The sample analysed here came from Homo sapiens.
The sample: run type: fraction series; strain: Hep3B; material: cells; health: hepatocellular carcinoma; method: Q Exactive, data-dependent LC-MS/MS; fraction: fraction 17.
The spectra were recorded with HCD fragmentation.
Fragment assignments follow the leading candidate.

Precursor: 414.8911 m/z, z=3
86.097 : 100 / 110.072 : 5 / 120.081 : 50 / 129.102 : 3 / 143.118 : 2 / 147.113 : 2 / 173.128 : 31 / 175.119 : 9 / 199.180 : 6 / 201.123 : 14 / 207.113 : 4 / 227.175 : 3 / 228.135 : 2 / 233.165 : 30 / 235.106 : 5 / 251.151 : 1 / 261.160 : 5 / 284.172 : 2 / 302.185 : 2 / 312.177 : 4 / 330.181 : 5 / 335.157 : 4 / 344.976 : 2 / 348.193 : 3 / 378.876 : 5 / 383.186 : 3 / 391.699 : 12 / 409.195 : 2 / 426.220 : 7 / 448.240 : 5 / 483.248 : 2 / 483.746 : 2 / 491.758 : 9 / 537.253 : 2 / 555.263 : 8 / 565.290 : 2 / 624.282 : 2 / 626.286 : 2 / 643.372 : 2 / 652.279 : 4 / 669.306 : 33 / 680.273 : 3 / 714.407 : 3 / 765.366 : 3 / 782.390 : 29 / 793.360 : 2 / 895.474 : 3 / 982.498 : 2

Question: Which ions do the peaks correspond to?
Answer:
  86.097 Imm-L/I
  110.072 Imm-H
  120.081 Imm-F
  173.128 SL-CO internal
  175.119 y1
  199.180 LL-CO internal
  201.123 SL internal
  207.113 FS-CO internal
  227.175 LL internal
  228.135 LN internal
  233.165 a2
  235.106 FS internal
  261.160 b2
  312.177 y2
  330.181 b3-H2O
  335.157 y5²⁺
  348.193 b3
  383.186 y6-NH3²⁺
  391.699 y6²⁺
  409.195 y3-NH3
  426.220 y3
  448.240 y7²⁺
  483.248 y8-NH3²⁺
  483.746 y8-NH3²⁺+i
  491.758 y8²⁺
  537.253 y4-H2O
  555.263 y4
  565.290 y9²⁺
  652.279 y5-NH3
  669.306 y5
  765.366 y6-NH3
  782.390 y6
  895.474 y7
  982.498 y8

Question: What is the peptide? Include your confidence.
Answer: LFSLLNENHR
Conf.: 99%
Other candidates: none close

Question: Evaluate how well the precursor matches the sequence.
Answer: m/z calculated: 414.8912. Resulting error: -0.2 ppm.

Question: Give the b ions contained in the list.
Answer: b2 and b3.